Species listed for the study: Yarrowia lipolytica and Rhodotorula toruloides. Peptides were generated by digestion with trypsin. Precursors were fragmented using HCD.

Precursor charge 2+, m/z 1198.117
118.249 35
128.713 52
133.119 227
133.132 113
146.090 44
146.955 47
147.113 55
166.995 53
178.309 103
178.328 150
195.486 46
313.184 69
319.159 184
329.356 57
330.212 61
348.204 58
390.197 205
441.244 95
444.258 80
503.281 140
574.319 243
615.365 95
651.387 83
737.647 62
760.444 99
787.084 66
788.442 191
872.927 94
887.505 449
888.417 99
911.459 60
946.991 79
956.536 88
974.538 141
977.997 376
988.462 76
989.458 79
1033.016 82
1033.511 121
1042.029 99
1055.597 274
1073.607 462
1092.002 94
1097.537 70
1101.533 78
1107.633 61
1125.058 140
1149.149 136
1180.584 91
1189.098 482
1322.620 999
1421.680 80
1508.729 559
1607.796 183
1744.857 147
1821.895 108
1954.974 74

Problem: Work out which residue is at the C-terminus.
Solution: Lysine (K)

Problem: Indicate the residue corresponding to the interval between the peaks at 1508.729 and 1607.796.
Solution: The two peaks differ by 99.067; this matches valine (V), residue mass 99.068.

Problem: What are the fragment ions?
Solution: 147.113 -> y1 +K, 319.159 -> y3 +GD, 390.197 -> y4 +A, 503.281 -> y5 +L, 574.319 -> y6 +A, 1322.620 -> y13, 1421.680 -> y14 +V, 1508.729 -> y15 +S, 1607.796 -> y16 +V, 1744.857 -> y17 +H, 872.927 -> y17(2+), 1954.974 -> y19 +PI, 977.997 -> y19(2+), 1042.029 -> y20(2+) +Q, 313.184 -> b3 +LAQ, 441.244 -> b4 +Q, 651.387 -> b6 +PI, 788.442 -> b7 +H, 887.505 -> b8 +V, 974.538 -> b9 +S, 1073.607 -> b10 +V, 1821.895 -> b17, 911.459 -> b17(2+), 946.991 -> b18(2+) +A, 1125.058 -> b22(2+), 1033.016 -> y20-H2O(2+), 1033.511 -> y20-NH3(2+), 1097.537 -> y21-NH3(2+), 956.536 -> b9-H2O, 1055.597 -> b10-H2O, 760.444 -> a7, 1189.098 -> parent-H2O(2+), 348.204 -> PIH internal

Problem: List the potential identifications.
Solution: LAQQPIHVSVPTSNSFDALAGDK (confidence 99%)